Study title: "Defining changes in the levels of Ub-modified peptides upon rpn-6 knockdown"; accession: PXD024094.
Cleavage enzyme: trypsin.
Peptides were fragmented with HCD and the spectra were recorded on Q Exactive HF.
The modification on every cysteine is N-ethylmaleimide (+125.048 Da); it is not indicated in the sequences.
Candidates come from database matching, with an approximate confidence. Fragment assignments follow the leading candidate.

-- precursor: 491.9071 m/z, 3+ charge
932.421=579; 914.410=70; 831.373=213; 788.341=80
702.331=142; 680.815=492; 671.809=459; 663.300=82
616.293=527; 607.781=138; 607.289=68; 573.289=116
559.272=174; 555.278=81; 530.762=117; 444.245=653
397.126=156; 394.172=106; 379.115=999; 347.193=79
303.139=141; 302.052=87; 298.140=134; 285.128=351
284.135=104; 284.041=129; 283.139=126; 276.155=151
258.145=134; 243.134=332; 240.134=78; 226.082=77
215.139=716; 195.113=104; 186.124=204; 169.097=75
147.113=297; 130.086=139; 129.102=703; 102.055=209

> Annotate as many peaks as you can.
147.113 -> y1, 276.155 -> y2, 347.193 -> y3, 444.245 -> y4, 573.289 -> y5, 702.331 -> y6, 831.373 -> y7, 932.421 -> y8, 530.762 -> y9++, 559.272 -> y10++, 616.293 -> y11++, 680.815 -> y12++, 243.134 -> b2, 129.102 -> y1-H2O, 130.086 -> y1-NH3, 258.145 -> y2-H2O, 555.278 -> y5-H2O, 914.410 -> y8-H2O, 607.289 -> y11-H2O++, 607.781 -> y11-NH3++, 671.809 -> y12-H2O++, 215.139 -> a2, 169.097 -> int PA, 186.124 -> int GK, 298.140 -> int EPA, 102.055 -> imm E

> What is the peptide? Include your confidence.
IENGKTEEEPAEK, probability 0.99

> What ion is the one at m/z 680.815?
The ion at m/z 680.815 is y12++, corresponding to the last 12 residues (ENGKTEEEPAEK), charge 2+.